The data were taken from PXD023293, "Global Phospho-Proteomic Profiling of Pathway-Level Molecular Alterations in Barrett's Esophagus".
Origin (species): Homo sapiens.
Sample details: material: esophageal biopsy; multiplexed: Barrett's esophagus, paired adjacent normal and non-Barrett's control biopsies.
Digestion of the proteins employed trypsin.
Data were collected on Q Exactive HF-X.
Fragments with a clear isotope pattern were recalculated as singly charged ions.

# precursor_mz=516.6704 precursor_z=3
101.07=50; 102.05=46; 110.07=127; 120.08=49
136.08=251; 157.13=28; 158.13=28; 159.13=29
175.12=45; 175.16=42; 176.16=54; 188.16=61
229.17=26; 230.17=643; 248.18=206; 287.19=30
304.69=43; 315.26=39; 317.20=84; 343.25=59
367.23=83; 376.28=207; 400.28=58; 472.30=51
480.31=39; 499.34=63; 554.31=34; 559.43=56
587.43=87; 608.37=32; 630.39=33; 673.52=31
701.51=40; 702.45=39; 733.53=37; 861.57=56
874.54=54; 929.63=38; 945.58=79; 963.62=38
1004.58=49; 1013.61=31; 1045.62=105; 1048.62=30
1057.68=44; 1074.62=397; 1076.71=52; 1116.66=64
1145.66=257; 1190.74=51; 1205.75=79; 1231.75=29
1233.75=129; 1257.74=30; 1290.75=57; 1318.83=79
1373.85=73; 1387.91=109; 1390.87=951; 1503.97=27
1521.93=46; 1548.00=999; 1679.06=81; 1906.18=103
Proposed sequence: (+229.16)-LELTEK(+229.16)K(+229.16)
Probability: 90%
Intensity explained: 32%; Bonds covered: 5 of 6; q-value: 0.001; From protein: Isoform 2 of Tropomyosin alpha-4 chain (TPM4, P67936-2); Measured neutral mass: 1546.989 Da; Residues the ladder does not order: T4-E5
Interpreted peaks:
102.05	imm(E)
230.17	whole tag
315.26	a_1+
343.25	b_1+
376.28	y_1+
472.30	b_2+
733.53	y_2+
963.62	y_4+
1076.71	y_5+
1205.75	y_6+
1548.00	precursor+